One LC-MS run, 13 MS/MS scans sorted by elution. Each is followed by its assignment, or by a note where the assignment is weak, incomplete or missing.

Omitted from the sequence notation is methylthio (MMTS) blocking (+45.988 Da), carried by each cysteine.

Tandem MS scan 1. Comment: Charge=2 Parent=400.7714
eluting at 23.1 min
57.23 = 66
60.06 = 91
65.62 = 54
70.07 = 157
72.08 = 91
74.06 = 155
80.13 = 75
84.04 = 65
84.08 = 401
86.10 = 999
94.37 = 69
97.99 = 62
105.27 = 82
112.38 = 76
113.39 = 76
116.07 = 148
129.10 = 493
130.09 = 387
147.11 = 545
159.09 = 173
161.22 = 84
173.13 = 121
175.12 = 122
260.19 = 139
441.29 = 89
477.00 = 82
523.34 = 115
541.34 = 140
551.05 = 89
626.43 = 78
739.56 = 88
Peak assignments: nothing assigned
Interpretation: no reliable match
Observed mass: 799.528 Da

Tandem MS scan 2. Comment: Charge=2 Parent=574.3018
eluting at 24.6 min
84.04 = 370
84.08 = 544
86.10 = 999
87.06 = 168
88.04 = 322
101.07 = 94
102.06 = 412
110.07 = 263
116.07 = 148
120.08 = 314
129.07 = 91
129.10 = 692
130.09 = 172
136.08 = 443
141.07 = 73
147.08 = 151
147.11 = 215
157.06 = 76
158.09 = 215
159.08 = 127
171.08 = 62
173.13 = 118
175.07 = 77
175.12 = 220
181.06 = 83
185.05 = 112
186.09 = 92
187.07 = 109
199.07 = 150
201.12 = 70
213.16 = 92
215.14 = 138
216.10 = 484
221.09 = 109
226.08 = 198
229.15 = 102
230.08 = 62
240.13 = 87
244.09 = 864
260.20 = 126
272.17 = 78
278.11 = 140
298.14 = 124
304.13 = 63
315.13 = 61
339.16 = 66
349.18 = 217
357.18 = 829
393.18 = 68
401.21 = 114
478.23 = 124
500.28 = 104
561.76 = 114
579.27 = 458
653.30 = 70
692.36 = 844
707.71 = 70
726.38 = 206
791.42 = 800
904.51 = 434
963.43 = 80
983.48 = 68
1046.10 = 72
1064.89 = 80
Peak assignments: nothing assigned
Interpretation: no confident match
Observed mass: 1146.589 Da

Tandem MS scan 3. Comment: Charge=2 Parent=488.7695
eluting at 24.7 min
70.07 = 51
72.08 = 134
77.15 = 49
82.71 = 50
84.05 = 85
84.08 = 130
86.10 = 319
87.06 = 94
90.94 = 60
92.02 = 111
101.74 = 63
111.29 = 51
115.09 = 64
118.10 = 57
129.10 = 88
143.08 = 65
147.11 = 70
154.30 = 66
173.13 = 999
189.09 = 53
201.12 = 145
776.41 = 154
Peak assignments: nothing assigned
Interpretation: unidentified
Observed mass: 975.524 Da

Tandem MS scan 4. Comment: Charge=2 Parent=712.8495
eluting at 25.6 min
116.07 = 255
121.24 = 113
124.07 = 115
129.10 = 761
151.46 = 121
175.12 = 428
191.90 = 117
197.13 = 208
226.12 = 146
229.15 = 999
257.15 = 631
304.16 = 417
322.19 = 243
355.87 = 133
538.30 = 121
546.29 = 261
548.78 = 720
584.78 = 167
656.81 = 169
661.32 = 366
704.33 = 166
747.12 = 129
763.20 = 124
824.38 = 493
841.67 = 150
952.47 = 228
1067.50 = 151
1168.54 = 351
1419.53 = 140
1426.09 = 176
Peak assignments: nothing assigned
Interpretation: none found
Observed mass: 1423.684 Da

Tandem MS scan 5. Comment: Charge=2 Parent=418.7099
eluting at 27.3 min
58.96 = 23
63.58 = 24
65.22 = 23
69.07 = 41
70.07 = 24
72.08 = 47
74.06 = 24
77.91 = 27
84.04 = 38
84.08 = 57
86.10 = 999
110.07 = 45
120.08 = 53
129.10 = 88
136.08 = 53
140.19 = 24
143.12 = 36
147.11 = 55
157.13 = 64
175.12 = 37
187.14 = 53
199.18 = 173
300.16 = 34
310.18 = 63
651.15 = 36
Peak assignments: nothing assigned
Interpretation: no confident match
Observed mass: 835.405 Da

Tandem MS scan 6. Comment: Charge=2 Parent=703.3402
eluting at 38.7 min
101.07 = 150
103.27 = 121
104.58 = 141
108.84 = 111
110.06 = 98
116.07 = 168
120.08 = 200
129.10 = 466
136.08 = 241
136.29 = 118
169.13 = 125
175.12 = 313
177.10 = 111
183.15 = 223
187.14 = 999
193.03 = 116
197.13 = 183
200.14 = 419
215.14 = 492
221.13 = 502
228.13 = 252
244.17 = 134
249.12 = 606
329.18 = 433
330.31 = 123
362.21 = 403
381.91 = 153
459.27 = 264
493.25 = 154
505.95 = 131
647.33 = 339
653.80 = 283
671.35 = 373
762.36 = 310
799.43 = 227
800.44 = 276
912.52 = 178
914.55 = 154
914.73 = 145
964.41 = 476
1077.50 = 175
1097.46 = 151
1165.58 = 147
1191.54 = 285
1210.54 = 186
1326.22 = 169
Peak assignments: 101.07 Imm-Q; 175.12 y1; 187.14 a2; 197.13 b2-H2O; 215.14 b2; 762.36 y6; 1191.54 y10
Interpretation: LTVENSQQEAMR (0.35); or something unlisted (0.65)
Observed mass: 1404.666 Da

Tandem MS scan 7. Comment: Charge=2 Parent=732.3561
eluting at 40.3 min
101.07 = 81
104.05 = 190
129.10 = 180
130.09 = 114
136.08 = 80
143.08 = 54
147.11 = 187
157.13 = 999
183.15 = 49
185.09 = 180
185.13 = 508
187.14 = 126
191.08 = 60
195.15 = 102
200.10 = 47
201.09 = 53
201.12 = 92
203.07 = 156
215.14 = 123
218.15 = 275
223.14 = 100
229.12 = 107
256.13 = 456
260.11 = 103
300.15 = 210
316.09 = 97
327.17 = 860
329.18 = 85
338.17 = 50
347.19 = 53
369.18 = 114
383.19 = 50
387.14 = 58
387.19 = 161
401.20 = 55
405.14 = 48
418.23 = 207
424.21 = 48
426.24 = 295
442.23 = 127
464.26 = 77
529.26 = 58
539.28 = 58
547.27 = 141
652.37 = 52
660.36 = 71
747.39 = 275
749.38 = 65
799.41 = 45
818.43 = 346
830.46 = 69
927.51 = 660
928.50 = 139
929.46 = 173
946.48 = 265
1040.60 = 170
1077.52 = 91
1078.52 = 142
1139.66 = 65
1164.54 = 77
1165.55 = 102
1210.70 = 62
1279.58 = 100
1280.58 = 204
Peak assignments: nothing assigned
Interpretation: none found
Observed mass: 1462.698 Da

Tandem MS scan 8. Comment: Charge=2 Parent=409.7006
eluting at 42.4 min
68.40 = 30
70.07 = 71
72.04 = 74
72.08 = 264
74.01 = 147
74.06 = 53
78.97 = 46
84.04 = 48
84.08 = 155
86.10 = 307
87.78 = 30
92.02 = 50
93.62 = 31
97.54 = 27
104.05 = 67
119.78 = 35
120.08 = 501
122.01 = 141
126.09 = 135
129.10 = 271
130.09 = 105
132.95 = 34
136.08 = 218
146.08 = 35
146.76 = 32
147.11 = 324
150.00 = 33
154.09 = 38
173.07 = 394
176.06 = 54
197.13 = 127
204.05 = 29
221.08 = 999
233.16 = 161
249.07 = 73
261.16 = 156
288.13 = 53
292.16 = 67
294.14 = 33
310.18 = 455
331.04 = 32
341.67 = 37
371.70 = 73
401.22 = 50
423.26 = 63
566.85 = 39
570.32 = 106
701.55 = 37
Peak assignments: nothing assigned
Interpretation: no peptide assigned
Observed mass: 817.387 Da

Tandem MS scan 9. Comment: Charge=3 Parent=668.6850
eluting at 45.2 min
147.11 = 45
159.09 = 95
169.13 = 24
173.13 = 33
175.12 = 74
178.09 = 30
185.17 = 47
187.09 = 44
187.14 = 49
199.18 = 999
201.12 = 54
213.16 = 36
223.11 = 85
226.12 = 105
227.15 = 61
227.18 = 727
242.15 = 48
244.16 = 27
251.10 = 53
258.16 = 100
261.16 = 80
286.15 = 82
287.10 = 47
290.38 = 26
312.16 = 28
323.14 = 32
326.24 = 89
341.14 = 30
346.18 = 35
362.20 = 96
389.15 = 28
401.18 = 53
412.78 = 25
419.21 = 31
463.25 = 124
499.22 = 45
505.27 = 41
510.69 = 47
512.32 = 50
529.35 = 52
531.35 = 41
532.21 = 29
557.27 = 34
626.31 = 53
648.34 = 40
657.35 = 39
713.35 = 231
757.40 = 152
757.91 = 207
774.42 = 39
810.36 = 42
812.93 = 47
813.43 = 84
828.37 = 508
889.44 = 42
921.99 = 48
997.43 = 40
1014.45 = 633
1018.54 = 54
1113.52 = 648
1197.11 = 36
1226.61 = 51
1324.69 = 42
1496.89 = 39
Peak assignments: nothing assigned
Interpretation: unassigned
Observed mass: 2003.033 Da

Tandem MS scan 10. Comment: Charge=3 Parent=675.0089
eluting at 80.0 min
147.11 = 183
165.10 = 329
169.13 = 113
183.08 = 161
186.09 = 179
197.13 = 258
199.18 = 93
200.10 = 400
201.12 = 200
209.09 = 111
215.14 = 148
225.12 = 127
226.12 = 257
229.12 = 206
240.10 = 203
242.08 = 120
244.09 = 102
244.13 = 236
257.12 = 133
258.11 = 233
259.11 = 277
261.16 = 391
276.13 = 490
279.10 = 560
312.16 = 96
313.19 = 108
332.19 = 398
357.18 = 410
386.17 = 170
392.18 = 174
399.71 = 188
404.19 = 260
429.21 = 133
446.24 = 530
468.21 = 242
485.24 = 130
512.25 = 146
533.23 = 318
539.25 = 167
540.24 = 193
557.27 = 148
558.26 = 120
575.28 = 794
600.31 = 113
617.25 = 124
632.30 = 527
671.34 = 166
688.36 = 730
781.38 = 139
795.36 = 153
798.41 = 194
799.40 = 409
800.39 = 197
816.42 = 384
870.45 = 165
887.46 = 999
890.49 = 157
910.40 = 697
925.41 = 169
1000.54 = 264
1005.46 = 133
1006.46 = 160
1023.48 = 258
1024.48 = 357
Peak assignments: nothing assigned
Interpretation: not identified
Observed mass: 2022.005 Da

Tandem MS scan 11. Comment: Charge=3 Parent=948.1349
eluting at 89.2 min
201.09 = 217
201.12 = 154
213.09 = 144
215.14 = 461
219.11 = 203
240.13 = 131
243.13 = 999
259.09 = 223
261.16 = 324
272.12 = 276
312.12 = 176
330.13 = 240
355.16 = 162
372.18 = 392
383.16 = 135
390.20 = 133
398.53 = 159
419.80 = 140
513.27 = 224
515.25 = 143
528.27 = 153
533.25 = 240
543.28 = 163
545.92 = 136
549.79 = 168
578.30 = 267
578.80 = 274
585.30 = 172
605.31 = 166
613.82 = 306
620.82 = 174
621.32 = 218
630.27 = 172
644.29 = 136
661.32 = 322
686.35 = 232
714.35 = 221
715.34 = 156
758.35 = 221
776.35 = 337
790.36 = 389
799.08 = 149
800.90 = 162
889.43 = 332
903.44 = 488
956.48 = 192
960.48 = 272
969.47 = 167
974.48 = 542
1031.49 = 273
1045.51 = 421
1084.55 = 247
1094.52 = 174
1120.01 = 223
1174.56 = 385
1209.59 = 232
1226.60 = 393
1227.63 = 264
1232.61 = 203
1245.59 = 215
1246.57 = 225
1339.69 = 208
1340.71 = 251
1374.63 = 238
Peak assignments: nothing assigned
Interpretation: none found
Observed mass: 2841.383 Da

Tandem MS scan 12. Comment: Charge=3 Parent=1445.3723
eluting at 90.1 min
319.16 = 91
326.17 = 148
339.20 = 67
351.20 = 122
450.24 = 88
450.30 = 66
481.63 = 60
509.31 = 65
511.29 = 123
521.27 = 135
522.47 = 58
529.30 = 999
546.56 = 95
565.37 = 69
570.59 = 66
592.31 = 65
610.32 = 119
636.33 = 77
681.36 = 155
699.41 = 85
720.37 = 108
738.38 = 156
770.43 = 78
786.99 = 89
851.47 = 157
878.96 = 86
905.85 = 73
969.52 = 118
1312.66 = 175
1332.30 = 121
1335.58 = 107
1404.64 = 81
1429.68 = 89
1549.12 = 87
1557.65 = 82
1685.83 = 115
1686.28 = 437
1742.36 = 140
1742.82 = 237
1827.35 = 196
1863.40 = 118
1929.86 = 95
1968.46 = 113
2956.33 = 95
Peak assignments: nothing assigned
Interpretation: no peptide assigned
Observed mass: 4333.095 Da

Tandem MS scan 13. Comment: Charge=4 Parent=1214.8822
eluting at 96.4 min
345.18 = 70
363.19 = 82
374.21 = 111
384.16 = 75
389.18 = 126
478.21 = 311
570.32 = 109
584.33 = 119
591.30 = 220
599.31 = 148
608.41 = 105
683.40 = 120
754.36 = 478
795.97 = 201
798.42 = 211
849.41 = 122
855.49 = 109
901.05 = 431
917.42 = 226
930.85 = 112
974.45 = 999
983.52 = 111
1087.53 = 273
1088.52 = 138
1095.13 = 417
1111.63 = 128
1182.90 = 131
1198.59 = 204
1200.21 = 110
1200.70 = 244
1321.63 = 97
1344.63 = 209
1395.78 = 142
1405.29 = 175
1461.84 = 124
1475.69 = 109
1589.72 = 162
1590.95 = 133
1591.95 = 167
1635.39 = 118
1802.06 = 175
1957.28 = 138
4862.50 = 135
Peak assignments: nothing assigned
Interpretation: no peptide assigned
Observed mass: 4855.500 Da

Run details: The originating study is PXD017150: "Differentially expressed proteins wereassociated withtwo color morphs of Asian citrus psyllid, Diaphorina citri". The sample was prepared from Diaphorina citri. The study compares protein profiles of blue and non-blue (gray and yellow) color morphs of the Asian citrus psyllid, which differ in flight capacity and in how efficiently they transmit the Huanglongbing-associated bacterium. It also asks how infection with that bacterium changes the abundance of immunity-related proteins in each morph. Whole psyllids cryoground, TCA/acetone precipitation, urea/TEAB resuspension, DTT reduction, MMTS alkylation, trypsin digestion, MCX SPE cleanup; LC-MS/MS on a Q Exactive. Digestion protease: trypsin. Recorded on Q Exactive.